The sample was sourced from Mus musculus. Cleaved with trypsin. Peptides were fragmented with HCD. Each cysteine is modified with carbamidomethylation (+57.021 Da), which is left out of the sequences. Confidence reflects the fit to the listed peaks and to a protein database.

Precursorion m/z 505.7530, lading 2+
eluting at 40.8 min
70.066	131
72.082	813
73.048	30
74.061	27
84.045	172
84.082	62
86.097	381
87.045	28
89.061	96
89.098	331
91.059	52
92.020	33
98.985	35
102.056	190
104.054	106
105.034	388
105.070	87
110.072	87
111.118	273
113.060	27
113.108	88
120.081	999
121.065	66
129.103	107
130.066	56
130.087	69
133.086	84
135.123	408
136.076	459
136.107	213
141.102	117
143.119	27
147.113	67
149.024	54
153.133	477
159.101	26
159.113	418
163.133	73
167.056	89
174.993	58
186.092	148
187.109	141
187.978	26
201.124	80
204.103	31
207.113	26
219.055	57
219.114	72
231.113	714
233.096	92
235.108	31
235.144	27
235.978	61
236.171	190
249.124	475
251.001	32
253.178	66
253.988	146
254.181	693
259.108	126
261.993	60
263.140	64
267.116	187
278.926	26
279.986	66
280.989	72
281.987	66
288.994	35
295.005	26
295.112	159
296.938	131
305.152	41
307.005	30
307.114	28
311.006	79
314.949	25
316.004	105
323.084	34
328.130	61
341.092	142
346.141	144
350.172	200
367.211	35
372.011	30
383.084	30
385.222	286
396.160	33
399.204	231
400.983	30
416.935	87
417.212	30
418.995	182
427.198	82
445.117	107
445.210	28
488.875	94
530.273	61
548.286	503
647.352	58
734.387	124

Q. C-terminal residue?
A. K, lysine.

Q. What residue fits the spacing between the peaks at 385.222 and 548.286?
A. A gap of 163.064 fits tyrosine (Y), residue mass 163.063.

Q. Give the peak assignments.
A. y1 +K[Label:13C(6)] at 153.13, y2 +T at 254.18, y3 +M at 385.22, y4 +Y at 548.29, y5 +V at 647.35, y6 +S at 734.39, y1-H2O at 135.12, y1-NH3 at 136.11, y2-H2O at 236.17, y3-H2O at 367.21, y4-H2O at 530.27, b2-H2O at 259.11, b3-H2O at 346.14, b4-H2O at 445.21, a1 at 102.06, a2 at 249.12, int(SV-CO) at 159.11, int(SV) at 187.11, int(FS-CO) at 207.11, int(MT) at 233.10, int(FS) at 235.11, int(VY-CO) at 235.14, int(VY) at 263.14, int(YM-CO) at 267.12, int(YM) at 295.11, int(SVY) at 350.17, int(YMT) at 396.16, immonium V at 72.08, immonium T at 74.06, immonium E-H2O at 84.05, immonium M at 104.05, immonium F at 120.08, immonium Y at 136.08

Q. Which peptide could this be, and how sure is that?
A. EFSVYMTK[Label:13C(6)] 99%

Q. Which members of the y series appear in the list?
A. y1, y2, y3, y4, y5 and y6.

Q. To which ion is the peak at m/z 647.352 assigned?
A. m/z 647.352, ion y5, the last 5 residues (VYMTK), charge 1+.

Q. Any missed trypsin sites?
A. None.